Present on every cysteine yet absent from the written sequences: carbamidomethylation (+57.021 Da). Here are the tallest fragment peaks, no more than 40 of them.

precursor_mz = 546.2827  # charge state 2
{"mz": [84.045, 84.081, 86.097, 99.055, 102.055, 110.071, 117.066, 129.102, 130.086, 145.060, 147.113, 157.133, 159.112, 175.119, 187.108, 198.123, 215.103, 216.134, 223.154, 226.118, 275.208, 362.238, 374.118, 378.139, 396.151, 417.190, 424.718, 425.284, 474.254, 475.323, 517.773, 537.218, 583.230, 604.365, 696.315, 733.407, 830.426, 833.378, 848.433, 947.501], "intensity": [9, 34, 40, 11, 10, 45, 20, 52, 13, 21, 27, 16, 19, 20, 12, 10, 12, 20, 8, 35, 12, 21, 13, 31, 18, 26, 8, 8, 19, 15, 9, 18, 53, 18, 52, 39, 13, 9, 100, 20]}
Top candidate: GSVDEELSKK - 0.99
Molecular formula: C45H78N12O19
Theoretical neutral mass: 1090.5506 Da
Error: +0.2 ppm
Intensity explained: 65%
Bonds covered: 9 of 9
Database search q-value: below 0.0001
Protein match: Protein phosphatase 1 regulatory inhibitor subunit 2 (PPP1R2, F6T1H7)
Taxon: Macaca mulatta
Precursor neutral mass: 1090.551 Da
Residues whose order the peaks leave open: none
Interpreted peaks:
  147.11 y1
  275.21 y2
  362.24 y3
  475.32 y4
  604.37 y5
  733.41 y6
  848.43 y7
  424.72 y7²⁺
  947.50 y8
  474.25 y8²⁺
  517.77 y9²⁺
  145.06 b2
  129.10 y1-H2O
  130.09 y1-NH3
  830.43 y7-H2O
  226.12 b3-H2O
  117.07 a2
  216.13 a3
  159.11 internal SV-CO
  187.11 internal SV
  215.10 internal VD
  374.12 internal DEE
  84.05 immonium E-H2O
  84.08 immonium K-NH3
  86.10 immonium L/I
  102.06 immonium E

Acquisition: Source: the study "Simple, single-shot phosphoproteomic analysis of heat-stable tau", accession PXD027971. The study's record names Macaca mulatta and Rattus norvegicus. The proteins were cleaved with trypsin. Run on Q Exactive.